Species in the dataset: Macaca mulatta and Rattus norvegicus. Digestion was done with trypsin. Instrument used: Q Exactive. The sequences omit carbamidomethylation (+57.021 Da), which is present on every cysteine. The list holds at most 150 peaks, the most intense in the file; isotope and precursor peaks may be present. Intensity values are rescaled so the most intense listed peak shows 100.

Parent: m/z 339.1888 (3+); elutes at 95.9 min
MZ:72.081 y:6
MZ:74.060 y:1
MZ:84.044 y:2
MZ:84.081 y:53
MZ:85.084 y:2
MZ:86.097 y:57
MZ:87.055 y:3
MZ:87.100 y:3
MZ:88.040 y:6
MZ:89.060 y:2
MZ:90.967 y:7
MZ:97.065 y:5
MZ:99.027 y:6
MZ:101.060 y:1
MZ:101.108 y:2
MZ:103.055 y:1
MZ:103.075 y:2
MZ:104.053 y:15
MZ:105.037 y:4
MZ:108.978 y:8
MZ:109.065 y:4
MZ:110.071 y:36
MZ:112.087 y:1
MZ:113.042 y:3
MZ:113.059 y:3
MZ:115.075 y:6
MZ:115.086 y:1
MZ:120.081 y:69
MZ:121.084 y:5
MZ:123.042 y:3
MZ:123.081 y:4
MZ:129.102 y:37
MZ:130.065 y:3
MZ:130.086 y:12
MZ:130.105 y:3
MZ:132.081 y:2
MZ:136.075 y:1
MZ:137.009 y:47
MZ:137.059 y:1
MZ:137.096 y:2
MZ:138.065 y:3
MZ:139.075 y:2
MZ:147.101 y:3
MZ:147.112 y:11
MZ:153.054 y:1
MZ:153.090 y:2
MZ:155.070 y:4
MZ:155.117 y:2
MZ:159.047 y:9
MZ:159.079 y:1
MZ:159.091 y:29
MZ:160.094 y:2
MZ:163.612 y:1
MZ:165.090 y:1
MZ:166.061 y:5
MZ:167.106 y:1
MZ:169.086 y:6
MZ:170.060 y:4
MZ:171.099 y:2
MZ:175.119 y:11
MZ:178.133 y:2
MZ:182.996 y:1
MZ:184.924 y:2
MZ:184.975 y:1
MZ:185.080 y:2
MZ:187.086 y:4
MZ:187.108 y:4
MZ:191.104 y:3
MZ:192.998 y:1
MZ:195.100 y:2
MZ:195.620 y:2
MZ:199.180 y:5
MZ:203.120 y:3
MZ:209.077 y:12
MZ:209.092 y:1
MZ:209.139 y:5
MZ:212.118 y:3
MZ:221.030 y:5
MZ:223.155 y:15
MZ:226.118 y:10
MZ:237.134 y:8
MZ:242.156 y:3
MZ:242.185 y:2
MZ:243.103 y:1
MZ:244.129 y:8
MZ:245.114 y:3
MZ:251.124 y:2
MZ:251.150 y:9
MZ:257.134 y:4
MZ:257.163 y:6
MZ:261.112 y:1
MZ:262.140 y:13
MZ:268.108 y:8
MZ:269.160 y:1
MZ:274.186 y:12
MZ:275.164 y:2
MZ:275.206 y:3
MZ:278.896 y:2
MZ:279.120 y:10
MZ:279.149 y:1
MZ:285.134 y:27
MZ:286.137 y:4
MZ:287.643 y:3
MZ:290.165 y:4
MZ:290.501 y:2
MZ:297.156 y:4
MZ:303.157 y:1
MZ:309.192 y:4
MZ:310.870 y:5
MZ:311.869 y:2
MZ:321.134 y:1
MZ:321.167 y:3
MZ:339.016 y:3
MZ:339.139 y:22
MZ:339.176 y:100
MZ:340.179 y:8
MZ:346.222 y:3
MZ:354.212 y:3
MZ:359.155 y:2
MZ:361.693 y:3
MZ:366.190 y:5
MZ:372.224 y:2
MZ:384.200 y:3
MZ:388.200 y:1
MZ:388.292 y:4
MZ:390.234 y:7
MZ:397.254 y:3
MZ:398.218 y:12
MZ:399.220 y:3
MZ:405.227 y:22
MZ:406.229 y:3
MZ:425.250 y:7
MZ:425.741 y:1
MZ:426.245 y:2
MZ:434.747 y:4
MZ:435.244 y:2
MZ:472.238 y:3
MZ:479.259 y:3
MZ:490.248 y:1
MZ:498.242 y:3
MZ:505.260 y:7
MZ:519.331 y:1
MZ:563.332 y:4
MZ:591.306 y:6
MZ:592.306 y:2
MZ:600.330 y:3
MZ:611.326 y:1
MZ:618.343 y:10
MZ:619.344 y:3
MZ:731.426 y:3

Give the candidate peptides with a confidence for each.
KAGPAWMVR - high, 99%

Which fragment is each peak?
72.081	immonium V
84.081	immonium K-NH3
85.084	immonium K-NH3 iso1
101.108	a1
104.053	immonium M
112.087	immonium R-NH3
120.081	b3-H2O(2+)
159.091	immonium W
160.094	immonium W iso1
175.119	y1
203.120	y3(2+)
226.118	AGP internal
257.163	b3
274.186	y2
287.643	y4-NH3(2+)
297.156	AGPA internal
354.212	b4
388.200	y3-NH3
397.254	a5
405.227	y3
406.229	y3 iso1
425.250	b5
591.306	y4
592.306	y4 iso1
611.326	b6

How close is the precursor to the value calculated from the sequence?
The calculated m/z comes out at 339.1884, for an error of +1.2 ppm.